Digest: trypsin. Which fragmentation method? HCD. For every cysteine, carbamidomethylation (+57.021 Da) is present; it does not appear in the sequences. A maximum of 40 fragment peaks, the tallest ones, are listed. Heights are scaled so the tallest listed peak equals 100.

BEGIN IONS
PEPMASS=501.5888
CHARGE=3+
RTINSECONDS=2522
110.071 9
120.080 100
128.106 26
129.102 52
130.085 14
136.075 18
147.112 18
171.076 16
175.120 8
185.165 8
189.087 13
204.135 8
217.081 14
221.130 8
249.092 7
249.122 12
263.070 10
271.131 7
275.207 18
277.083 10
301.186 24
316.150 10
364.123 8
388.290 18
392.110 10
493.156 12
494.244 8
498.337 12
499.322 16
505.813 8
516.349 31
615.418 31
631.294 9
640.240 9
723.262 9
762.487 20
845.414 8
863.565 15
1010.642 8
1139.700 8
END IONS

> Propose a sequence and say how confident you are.
TDM(+15.99)EFTFVQLKK
Est. probability: 99%

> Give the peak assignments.
120.080 = imm. F; 129.102 = y1-H2O; 130.085 = y1-NH3; 147.112 = y1; 189.087 = a2; 217.081 = b2; 221.130 = int(FT-CO); 249.092 = int(M(+15.99)E-CO); 249.122 = int(FT); 263.070 = int(DM(+15.99)); 275.207 = y2; 277.083 = int(M(+15.99)E); 364.123 = b3; 388.290 = y3; 392.110 = int(DM(+15.99)E); 493.156 = b4; 498.337 = y4-H2O; 499.322 = y4-NH3; 505.813 = y8^2; 516.349 = y4; 615.418 = y5; 723.262 = b6-H2O; 762.487 = y6